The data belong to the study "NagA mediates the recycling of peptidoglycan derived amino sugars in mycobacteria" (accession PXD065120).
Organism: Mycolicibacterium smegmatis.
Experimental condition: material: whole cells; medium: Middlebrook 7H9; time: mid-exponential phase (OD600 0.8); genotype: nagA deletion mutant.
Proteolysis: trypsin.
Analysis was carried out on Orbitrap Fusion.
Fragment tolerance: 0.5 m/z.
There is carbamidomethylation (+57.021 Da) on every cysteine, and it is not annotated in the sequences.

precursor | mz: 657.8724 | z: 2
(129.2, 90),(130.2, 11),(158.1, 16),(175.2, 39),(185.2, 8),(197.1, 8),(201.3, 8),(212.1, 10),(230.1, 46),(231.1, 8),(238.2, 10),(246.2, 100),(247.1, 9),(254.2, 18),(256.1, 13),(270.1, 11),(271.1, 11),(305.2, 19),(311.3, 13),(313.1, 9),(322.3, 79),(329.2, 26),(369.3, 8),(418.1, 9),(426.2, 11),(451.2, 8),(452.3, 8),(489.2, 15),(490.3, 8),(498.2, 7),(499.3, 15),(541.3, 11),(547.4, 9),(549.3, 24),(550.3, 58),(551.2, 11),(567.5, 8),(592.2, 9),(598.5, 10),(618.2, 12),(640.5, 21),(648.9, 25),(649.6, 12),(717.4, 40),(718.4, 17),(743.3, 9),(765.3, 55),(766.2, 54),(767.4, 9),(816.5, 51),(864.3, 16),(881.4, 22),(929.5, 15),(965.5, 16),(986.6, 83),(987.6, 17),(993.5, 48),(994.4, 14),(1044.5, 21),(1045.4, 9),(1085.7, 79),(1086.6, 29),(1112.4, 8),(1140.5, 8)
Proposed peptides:
1. TKVGLVVEAGDAR (almost certain)
PTMs: none | Elemental formula: C56H99N17O19 | Monoisotopic mass: 1313.7303 Da | Precursor mass error: -0.1 ppm | Bond coverage: 10 of 12 | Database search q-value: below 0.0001 | Observed mass: 1313.730 Da | Residues the ladder does not order: T1-K2, G10-D11
Identified fragments:
* 175.2 = y1 +R
* 246.2 = y2 +A
* 418.1 = y4 +GD
* 489.2 = y5 +A
* 618.2 = y6 +E
* 717.4 = y7 +V
* 816.5 = y8 +V
* 929.5 = y9 +L
* 986.6 = y10 +G
* 1085.7 = y11 +V
* 230.1 = b2 +TK
* 329.2 = b3 +V
* 499.3 = b5 +GL
* 598.5 = b6 +V
* 1140.5 = b12
* 158.1 = y1-NH3
* 212.1 = b2-H2O
* 311.3 = b3-H2O
* 369.3 = b4-NH3
* 648.9 = precursor-H2O²⁺
* 718.4 = y7 iso1
* 987.6 = y10 iso1
* 1086.6 = y11 iso1